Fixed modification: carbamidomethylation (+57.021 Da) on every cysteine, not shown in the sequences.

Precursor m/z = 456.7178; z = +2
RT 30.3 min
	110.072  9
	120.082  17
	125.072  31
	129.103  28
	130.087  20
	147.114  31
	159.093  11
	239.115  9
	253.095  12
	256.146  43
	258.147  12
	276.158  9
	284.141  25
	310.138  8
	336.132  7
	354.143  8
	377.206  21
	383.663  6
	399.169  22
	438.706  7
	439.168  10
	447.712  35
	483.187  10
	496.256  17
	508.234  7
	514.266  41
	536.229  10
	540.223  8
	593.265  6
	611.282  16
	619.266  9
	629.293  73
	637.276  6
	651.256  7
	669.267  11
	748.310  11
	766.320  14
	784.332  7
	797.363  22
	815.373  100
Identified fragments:
mz,ion
147.114,y1 +K
276.158,y2 +E
377.206,y3 +T
514.266,y4 +H
629.293,y5 +D
815.373,y6 +W
284.141,b2 +PW
399.169,b3 +D
536.229,b4 +H
637.276,b5 +T
766.320,b6 +E
383.663,b6^2+
129.103,y1-H2O
130.087,y1-NH3
258.147,y2-H2O
496.256,y4-H2O
611.282,y5-H2O
797.363,y6-H2O
619.266,b5-H2O
310.138,b5-H2O^2+
748.310,b6-H2O
256.146,a2
508.234,a4
447.712,precursor-H2O^2+
239.115,int. HT
253.095,int. DH
336.132,int. DHT-H2O
354.143,int. DHT
483.187,int. DHTE
540.223,int. WDHT
110.072,imm. H
159.093,imm. W
Top hit: PWDHTEK (99%)
Modified residues: none; Molecular formula: C41H57N11O13; Theoretical neutral mass: 911.4137 Da; Source protein: BRCA1-A complex subunit RAP80 (UIMC1, Q96RL1); Protein positions: 182-188; Precursor neutral mass: 911.421 Da; Stretches of unproven order: none

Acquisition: organism=Homo sapiens. Dissociation method: HCD.